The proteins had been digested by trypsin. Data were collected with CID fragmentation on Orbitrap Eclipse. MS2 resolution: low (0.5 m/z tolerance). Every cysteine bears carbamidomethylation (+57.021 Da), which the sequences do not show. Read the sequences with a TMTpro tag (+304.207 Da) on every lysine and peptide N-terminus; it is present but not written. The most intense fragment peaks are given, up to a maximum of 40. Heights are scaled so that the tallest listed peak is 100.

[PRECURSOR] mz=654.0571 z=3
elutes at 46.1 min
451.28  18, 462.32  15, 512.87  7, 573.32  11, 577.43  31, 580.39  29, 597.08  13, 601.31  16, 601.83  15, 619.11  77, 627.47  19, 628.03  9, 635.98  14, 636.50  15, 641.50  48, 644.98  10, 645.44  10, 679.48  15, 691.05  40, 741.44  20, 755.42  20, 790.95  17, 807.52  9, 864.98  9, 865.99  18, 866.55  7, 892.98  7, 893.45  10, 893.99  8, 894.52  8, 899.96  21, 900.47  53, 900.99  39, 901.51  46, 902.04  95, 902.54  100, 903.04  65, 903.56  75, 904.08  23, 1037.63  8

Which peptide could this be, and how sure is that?
1. KGETEQVEK	almost certain, 99%

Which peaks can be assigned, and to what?
y1 at 451.28 | b3^2+ at 462.32 | b4^2+ at 512.87 | b5^2+ at 577.43 | y2 at 580.39 | b6^2+ at 641.50 | y3 at 679.48 | b7^2+ at 691.05 | b8^2+ at 755.42 | y4 at 807.52 | y6 at 1037.63

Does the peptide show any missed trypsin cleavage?
1 skipped, after K1.

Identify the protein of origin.
GMP synthase [glutamine-hydrolyzing] (guaA, A0ABY3WJW7), residues 268 to 276.